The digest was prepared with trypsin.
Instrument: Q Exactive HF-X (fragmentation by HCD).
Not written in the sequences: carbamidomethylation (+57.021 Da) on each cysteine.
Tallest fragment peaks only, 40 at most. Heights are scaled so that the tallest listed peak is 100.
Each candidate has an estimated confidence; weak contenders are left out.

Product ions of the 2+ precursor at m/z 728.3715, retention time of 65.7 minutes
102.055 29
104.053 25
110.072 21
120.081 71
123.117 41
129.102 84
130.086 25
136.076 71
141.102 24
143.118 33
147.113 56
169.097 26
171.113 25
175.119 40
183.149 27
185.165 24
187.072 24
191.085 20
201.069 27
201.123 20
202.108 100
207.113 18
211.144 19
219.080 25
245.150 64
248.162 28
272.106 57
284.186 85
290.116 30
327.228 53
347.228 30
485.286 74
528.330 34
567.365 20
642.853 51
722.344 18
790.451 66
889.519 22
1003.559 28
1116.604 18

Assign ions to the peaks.
147.113: y1 +K, 248.162: y2 +T, 347.228: y3 +V, 790.451: y7, 889.519: y8 +V, 1003.559: y9 +N, 219.080: b2 +MS, 290.116: b3 +A, 129.102: y1-H2O, 130.086: y1-NH3, 201.069: b2-H2O, 272.106: b3-H2O, 191.085: a2, 104.053: imm M, 136.076: imm Y

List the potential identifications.
MSAYNVGCLIVTK
Probability correct: 0.99

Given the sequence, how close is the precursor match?
Compared with the calculated m/z (728.3704), the error amounts to +1.6 ppm.